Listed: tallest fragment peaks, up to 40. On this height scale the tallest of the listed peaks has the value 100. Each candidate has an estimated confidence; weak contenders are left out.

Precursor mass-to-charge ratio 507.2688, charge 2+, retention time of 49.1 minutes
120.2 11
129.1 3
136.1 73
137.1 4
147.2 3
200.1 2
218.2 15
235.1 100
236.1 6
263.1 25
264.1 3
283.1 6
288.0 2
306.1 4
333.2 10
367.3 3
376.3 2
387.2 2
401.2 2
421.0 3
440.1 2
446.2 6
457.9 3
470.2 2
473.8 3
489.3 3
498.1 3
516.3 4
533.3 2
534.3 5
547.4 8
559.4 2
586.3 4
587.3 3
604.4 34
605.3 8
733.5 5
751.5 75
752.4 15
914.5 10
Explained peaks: 147.2 y1 | 218.2 y2 | 333.2 y3 | 446.2 y4 | 547.4 y5 | 604.4 y6 | 751.5 y7 | 914.5 y8 | 457.9 y8^2 | 263.1 b2 | 129.1 y1-18 | 200.1 y2-18 | 586.3 y6-18 | 733.5 y7-18 | 235.1 a2 | 120.2 imm. F | 136.1 imm. Y | 605.3 y6 M+1 | 752.4 y7 M+1
Peptide call: VYFGTLDAK
Estimated probability: 0.99
Modified residues: none; Theoretical neutral mass: 1012.5229 Da; Mass error: +0.1 ppm; Bond coverage: 8 of 8; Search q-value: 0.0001; Observed mass: 1012.523 Da

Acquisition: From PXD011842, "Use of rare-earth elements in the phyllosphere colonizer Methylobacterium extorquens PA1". The sample material stems from Methylorubrum extorquens PA1. Sample details: strain: PA1; material: bacterial cells; setting: in planta (Arabidopsis thaliana phyllosphere). Enzymatic digestion was performed using trypsin. Acquisition details: instrument Orbitrap Fusion, fragmentation HCD. MS2 resolution: low (0.5 m/z tolerance).